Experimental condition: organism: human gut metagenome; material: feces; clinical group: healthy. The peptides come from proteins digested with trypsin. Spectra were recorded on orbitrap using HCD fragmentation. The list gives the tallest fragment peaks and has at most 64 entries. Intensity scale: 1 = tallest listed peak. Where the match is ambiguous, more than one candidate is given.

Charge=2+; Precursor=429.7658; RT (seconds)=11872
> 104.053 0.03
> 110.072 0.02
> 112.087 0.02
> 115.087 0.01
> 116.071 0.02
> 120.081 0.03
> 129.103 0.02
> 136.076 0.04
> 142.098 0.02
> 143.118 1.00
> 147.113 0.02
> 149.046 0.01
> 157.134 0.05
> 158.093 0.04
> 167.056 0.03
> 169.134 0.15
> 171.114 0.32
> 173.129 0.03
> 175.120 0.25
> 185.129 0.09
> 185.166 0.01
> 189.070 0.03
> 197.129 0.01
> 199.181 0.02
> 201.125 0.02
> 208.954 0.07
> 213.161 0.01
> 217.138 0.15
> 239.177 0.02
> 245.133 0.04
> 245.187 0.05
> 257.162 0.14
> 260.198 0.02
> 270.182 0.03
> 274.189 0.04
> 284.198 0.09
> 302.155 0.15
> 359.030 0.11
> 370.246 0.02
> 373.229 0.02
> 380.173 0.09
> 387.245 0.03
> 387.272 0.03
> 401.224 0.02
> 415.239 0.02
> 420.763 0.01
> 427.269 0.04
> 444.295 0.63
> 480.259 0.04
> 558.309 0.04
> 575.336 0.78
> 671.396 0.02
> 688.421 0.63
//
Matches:
1. GILMGLVR (confident, 99%)
Modified residues: none
Molecular formula: C38H71N11O9S
Precursor error: +1.6 ppm
Share of listed intensity explained: 82%
Cleavages seen: 6 of 7
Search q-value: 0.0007
Measured neutral mass: 857.517 Da
Stretches of unproven order: G1-I2
Fragment ions:
immonium M	104.05
immonium R-NH3	112.09
a_2	143.12
y_1-NH3	158.09
b_2	171.11
y_1	175.12
int LV-CO	185.17
int MG	189.07
int LV	213.16
int LM-CO	217.14
int LM	245.13
y_2-NH3	257.16
int GLV	270.18
y_2	274.19
b_3	284.20
int LMG	302.16
y_3-NH3	370.25
a_4	387.25
y_3	387.27
int MGLV	401.22
b_4	415.24
parent-H2O 2+	420.76
y_4-NH3	427.27
y_4	444.30
y_5-NH3	558.31
y_5	575.34
y_6-NH3	671.40
y_6	688.42